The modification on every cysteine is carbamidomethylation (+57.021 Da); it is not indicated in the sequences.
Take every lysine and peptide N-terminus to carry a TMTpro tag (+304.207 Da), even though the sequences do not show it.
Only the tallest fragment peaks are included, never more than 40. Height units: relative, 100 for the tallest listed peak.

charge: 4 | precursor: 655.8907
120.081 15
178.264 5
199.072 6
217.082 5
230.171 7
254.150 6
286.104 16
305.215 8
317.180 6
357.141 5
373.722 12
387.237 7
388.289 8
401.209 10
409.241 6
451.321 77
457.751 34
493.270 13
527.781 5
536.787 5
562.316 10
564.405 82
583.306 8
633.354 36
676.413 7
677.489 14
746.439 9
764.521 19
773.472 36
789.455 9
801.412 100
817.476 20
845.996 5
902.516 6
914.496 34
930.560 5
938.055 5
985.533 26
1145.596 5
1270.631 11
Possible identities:
- EQAIALLKDQEPGAFIIR (0.99)
Elemental formula: C107[13C]14H200N26[15N]4O33
Theoretical neutral mass: 2619.5245 Da
Order taken from the database: E1-Q2, D9-Q10, G13-R18
Identified fragments:
120.081 15 [imm F]
178.264 5 [unknown]
199.072 6 [unknown]
217.082 5 [unknown]
230.171 7 [unknown]
254.150 6 [unknown]
286.104 16 [unknown]
305.215 8 [tag ion]
317.180 6 [unknown]
357.141 5 [unknown]
373.722 12 [unknown]
387.237 7 [y7++]
388.289 8 [unknown]
401.209 10 [unknown]
409.241 6 [unknown]
451.321 77 [unknown]
457.751 34 [unknown]
493.270 13 [unknown]
527.781 5 [unknown]
536.787 5 [unknown]
562.316 10 [b2]
564.405 82 [unknown]
583.306 8 [unknown]
633.354 36 [b3]
676.413 7 [y6]
677.489 14 [unknown]
746.439 9 [b4]
764.521 19 [unknown]
773.472 36 [y7]
789.455 9 [y11++]
801.412 100 [unknown]
817.476 20 [b5]
845.996 5 [y12++]
902.516 6 [y8]
914.496 34 [unknown]
930.560 5 [b6]
938.055 5 [y14++]
985.533 26 [unknown]
1145.596 5 [y10]
1270.631 11 [unknown]
Probably mixed in: YDAFLASESLIK, 3+, precursor 655.71. Ions: y1 451.321, y2 564.405, b2 583.306, y3 677.489, y4 764.521, b4 801.412, b5 914.496, b6 985.533

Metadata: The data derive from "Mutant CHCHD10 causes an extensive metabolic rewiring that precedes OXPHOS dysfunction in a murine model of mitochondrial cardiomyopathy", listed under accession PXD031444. The biological source of the sample is Mus musculus. Sample details: material: heart. Proteins were digested with trypsin. Fragment spectra were generated by HCD and measured on Orbitrap Fusion Lumos.